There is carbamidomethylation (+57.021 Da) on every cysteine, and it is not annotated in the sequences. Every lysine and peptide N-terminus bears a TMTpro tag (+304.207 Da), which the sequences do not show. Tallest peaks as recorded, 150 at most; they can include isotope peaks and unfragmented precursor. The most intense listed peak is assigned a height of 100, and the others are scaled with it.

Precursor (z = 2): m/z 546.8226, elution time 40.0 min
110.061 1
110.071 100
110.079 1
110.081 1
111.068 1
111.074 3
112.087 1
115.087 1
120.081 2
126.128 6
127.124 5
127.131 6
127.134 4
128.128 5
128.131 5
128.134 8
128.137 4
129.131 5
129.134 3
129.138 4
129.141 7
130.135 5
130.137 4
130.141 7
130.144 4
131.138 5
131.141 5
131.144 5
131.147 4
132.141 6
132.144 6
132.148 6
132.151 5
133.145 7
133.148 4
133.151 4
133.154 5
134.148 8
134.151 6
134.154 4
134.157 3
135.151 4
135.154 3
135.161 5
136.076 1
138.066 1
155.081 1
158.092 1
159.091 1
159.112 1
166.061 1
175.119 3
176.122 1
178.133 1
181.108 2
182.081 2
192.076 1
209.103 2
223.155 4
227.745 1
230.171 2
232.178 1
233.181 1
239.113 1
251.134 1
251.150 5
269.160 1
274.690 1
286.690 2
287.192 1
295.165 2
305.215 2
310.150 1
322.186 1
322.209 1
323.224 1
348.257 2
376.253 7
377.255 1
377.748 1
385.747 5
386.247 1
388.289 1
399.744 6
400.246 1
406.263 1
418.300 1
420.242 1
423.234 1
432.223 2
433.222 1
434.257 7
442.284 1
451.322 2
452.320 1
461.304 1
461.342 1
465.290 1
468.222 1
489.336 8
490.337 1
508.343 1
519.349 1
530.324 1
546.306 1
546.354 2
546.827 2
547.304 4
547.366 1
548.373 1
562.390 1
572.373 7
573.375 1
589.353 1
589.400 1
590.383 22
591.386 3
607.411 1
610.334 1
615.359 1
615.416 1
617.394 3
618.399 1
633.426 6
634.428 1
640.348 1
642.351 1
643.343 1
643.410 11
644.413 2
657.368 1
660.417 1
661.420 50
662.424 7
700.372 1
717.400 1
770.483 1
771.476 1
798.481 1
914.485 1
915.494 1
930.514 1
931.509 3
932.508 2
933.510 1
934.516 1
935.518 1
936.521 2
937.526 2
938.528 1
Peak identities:
| m/z | ion |
|---|---|
| 182.08 | y1+ +Y |
| 295.17 | y2+ +L |
| 432.22 | y3+ +H |
| 717.40 | y6+ +LTA |
| 376.25 | b1+ +A |
| 489.34 | b2+ +L |
| 590.38 | b3+ +T |
| 661.42 | b4+ +A |
| 798.48 | b5+ +H |
| 399.74 | b5++ |
| 572.37 | b3-H2O+ |
| 643.41 | b4-H2O+ |
| 348.26 | a1+ |
| 461.34 | a2+ |
| 562.39 | a3+ |
| 633.43 | a4+ |
| 770.48 | a5+ |
| 546.83 | p++ |
| 181.11 | internal AH-CO |
| 209.10 | internal AH |
| 223.16 | internal HL-CO |
| 251.15 | internal HL |
| 310.15 | internal TAH |
| 322.19 | internal AHL |
| 423.23 | internal LTAH |
| 110.07 | H immonium |
| 136.08 | Y immonium |
| 305.22 | cleaved tag |
| 126.13 | reporter ion |
| 127.12 | reporter ion |
| 127.13 | reporter ion |
| 127.13 | reporter ion |
| 128.13 | reporter ion |
| 128.13 | reporter ion |
| 128.13 | reporter ion |
| 128.14 | reporter ion |
| 129.13 | reporter ion |
| 129.13 | reporter ion |
| 129.14 | reporter ion |
| 129.14 | reporter ion |
| 130.14 | reporter ion |
| 130.14 | reporter ion |
| 130.14 | reporter ion |
| 130.14 | reporter ion |
| 131.14 | reporter ion |
| 131.14 | reporter ion |
| 131.14 | reporter ion |
| 131.15 | reporter ion |
| 132.14 | reporter ion |
| 132.14 | reporter ion |
| 132.15 | reporter ion |
| 132.15 | reporter ion |
| 133.15 | reporter ion |
| 133.15 | reporter ion |
| 133.15 | reporter ion |
| 133.15 | reporter ion |
| 134.15 | reporter ion |
| 134.15 | reporter ion |
| 134.15 | reporter ion |
| 134.16 | reporter ion |
| 135.15 | reporter ion |
| 135.15 | reporter ion |
| 135.16 | reporter ion |
| 377.26 | b1+ iso1 |
| 400.25 | b5++ iso1 |
| 490.34 | b2+ iso1 |
| 573.38 | b3-H2O+ iso1 |
| 591.39 | b3+ iso1 |
| 634.43 | a4+ iso1 |
| 644.41 | b4-H2O+ iso1 |
| 662.42 | b4+ iso1 |
Proposed sequence: ALTAHLY - confident
Chemical formula: C45[13C]7H82N10[15N]2O13 | Calculated monoisotopic mass: 1091.6300 Da | Precursor error: +0.6 ppm | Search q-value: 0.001 | Protein's organism: Homo sapiens | Stretches of unproven order: none

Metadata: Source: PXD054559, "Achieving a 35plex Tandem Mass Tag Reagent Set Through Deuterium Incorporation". Sample from Homo sapiens. Sample details: material: cells. Digested with trypsin. Ion dissociation was performed by HCD.